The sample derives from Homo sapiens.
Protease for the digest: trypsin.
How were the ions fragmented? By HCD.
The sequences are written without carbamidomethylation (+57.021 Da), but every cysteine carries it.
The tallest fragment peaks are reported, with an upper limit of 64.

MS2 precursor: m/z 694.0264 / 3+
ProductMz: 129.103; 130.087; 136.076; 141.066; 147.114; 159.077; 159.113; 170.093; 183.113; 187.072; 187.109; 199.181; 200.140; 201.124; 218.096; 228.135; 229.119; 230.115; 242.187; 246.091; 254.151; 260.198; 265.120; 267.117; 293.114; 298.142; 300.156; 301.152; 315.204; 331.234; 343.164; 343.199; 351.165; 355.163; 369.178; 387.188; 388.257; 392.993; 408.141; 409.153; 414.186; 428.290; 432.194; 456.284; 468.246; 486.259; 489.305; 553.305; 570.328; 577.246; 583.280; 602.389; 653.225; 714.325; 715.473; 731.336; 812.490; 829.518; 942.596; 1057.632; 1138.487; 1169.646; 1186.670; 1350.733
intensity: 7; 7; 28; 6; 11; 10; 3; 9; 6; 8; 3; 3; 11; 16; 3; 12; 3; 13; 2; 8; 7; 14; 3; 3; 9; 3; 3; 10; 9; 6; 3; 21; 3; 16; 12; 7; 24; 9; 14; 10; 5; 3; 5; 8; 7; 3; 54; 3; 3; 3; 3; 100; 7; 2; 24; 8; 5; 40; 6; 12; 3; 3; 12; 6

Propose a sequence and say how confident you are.
ADISVNMYEDINIITGALK
Chance of being right: 0.99

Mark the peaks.
129.103 -> y(1)-H2O, 130.087 -> y(1)-NH3, 136.076 -> imm. Y, 147.114 -> y(1), 159.077 -> a(2), 159.113 -> int. SV-CO, 183.113 -> int. IS-H2O, 187.072 -> b(2), 187.109 -> int. SV, 200.140 -> int. IN-CO, 201.124 -> int. IS, 218.096 -> int. NM-CO, 228.135 -> int. IN, 229.119 -> int. DI, 230.115 -> int. TGA, 242.187 -> y(2)-H2O, 246.091 -> int. NM, 260.198 -> y(2), 265.120 -> int. YE-CO, 293.114 -> int. YE, 300.156 -> b(3), 301.152 -> int. SVN, 331.234 -> y(3), 343.164 -> int. DIN, 343.199 -> int. ITGA, 369.178 -> b(4)-H2O, 387.188 -> b(4), 388.257 -> y(4), 408.141 -> int. YED, 409.153 -> int. NMY, 432.194 -> int. SVNM, 468.246 -> b(5)-H2O, 486.259 -> b(5), 489.305 -> y(5), 583.280 -> b(6)-NH3, 602.389 -> y(6), 715.473 -> y(7), 731.336 -> b(7), 812.490 -> y(8)-NH3, 829.518 -> y(8), 942.596 -> y(9), 1057.632 -> y(10), 1138.487 -> b(10), 1169.646 -> y(11)-NH3, 1186.670 -> y(11)

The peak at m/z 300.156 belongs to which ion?
The peak at m/z 300.156 is b(3): the first 3 residues (ADI), charge 1+.

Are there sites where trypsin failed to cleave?
No missed cleavages.

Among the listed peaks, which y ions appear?
y1, y2, y3, y4, y5, y6, y7, y8, y9, y10 and y11.